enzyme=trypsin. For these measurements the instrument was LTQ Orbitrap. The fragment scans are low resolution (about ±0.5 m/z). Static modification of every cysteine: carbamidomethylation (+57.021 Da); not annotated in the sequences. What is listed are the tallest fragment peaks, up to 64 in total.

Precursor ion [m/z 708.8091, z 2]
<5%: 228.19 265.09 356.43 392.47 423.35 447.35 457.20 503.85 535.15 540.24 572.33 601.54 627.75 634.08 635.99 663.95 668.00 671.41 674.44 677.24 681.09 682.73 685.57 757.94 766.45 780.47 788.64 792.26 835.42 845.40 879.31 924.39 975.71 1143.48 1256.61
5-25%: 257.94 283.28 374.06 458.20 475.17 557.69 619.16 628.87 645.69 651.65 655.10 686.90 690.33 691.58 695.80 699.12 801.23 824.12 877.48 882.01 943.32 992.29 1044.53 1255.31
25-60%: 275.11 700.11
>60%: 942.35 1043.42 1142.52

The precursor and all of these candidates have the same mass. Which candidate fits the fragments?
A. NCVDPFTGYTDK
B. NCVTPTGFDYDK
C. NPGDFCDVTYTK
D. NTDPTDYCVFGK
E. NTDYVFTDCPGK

B, sequence NCVTPTGFDYDK. Matching b and y ions: 5 for A, 14 for B, 2 for C, 2 for D and 4 for E.

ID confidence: 0.99
Assignments: 257.94 b2-NH3; 275.11 b2; 374.06 b3; 457.20 b4-H2O; 458.20 b4-NH3; 475.17 b4; 540.24 y4; 651.65 y11 2+; 655.10 b6-H2O; 845.40 y7; 877.48 b8; 924.39 y8-H2O; 942.35 y8; 943.32 y8 isotope; 992.29 b9; 1043.42 y9; 1044.53 y9 isotope; 1142.52 y10; 1143.48 y10 isotope